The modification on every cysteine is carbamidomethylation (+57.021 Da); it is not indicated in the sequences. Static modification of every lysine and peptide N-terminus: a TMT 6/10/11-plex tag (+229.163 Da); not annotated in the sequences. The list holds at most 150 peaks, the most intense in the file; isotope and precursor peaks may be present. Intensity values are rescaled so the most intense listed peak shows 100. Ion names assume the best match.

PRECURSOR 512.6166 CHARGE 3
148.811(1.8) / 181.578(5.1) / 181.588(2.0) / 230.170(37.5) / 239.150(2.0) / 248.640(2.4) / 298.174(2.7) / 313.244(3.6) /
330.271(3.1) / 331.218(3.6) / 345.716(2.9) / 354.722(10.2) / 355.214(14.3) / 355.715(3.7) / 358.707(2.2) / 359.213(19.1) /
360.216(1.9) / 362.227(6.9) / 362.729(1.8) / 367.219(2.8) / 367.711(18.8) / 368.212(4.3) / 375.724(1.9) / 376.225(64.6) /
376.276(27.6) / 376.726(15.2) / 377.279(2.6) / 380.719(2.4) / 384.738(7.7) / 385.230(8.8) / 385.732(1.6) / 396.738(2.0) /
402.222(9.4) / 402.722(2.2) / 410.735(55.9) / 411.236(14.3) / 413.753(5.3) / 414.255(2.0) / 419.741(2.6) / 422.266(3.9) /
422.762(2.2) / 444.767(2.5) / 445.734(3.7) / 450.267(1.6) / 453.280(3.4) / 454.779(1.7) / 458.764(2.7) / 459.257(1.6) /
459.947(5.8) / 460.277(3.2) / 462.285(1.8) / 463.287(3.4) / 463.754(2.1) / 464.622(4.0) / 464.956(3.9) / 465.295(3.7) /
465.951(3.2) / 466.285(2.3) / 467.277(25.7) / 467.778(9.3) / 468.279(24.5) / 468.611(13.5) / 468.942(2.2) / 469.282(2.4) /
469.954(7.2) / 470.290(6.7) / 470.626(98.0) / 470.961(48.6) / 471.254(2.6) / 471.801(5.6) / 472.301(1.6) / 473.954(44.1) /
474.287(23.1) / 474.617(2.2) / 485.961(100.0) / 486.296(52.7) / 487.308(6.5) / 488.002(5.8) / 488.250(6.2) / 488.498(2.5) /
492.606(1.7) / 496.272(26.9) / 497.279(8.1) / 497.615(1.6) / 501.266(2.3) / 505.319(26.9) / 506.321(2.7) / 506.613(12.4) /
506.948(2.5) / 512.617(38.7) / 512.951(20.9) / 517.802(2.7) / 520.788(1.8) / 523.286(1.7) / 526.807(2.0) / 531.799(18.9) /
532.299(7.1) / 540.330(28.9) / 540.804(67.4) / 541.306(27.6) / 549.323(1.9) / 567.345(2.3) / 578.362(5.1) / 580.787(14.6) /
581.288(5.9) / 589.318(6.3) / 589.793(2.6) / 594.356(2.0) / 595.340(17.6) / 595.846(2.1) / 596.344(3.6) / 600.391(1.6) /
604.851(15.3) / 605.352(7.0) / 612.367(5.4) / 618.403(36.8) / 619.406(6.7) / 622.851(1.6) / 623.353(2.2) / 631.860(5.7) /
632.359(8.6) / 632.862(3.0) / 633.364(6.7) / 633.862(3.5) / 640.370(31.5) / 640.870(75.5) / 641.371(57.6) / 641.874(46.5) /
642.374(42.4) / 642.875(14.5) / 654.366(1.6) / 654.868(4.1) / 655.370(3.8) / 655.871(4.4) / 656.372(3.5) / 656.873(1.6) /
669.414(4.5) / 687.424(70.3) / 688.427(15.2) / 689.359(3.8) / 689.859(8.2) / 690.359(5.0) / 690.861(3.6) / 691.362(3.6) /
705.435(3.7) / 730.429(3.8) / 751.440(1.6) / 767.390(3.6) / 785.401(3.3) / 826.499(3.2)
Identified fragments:
* 376.276 = y(1) +K
* 505.319 = y(2) +E
* 618.403 = y(3) +L
* 785.401 = y(4) +S[+79.9663]
* 471.254 = y(5)^2 +R
* 520.788 = y(6)^2 +V
* 589.318 = y(7)^2 +H
* 359.213 = b(1) +E
* 496.272 = b(2) +H
* 248.640 = b(2)^2
* 595.340 = b(3) +V
* 298.174 = b(3)^2
* 751.440 = b(4) +R
* 376.225 = b(4)^2
* 580.787 = b(7)^2 +S[+79.9663]LE
* 487.308 = y(2)-H2O
* 600.391 = y(3)-H2O
* 687.424 = y(4)-H3PO4
* 767.390 = y(4)-H2O
* 422.266 = y(5)-H3PO4^2
* 471.801 = y(6)-H3PO4^2
* 540.330 = y(7)-H3PO4^2
* 367.219 = b(4)-H2O^2
* 367.711 = b(4)-NH3^2
* 410.735 = b(5)-H3PO4^2
* 467.277 = b(6)-H3PO4^2
* 531.799 = b(7)-H3PO4^2
* 331.218 = a(1)
* 567.345 = a(3)
* 506.613 = p-H2O^3
* 512.617 = p^3
* 230.170 = whole tag
* 360.216 = b(1) isotope
* 368.212 = b(4)-NH3^2 isotope
* 376.726 = b(4)^2 isotope
* 377.279 = y(1) isotope
* 411.236 = b(5)-H3PO4^2 isotope
* 467.778 = b(6)-H3PO4^2 isotope
* 472.301 = y(6)-H3PO4^2 isotope
* 497.279 = b(2) isotope
* 506.321 = y(2) isotope
* 506.948 = p-H2O^3 isotope
* 512.951 = p^3 isotope
* 532.299 = b(7)-H3PO4^2 isotope
* 581.288 = b(7)^2 isotope
* 596.344 = b(3) isotope
* 619.406 = y(3) isotope
* 688.427 = y(4)-H3PO4 isotope
Best match: EHVRS[+79.9663]LEK
Match probability: 0.99
Modifications: phosphorylation on S5
Molecular formula: C58[13C]8H113N16[15N]2O21P
Monoisotopic mass: 1534.8274 Da
Precursor error: +0.3 ppm
Share of listed intensity explained: 39%
Backbone bonds with an ion: 7 of 7
Protein's organism: Plasmodium falciparum
Measured neutral mass: 1534.828 Da

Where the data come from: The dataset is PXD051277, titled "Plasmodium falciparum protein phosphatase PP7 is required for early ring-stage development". This one is from Plasmodium falciparum 3D7. Sample details: strain: 3D7 DiCre PP7-HA:loxP; material: schizonts (saponin-lysed parasite pellet); medium: RPMI 1640 with Albumax II in human erythrocytes; extract: SMOAC phosphopeptide enrichment, basic reversed-phase fractionation; tmt channels: vehicle (DMSO) vs rapamycin-induced PP7 disruption, 5 each; fraction: fraction 4. The enzyme used for digestion was trypsin. MS instrument: Orbitrap Eclipse | fragmentation: CID.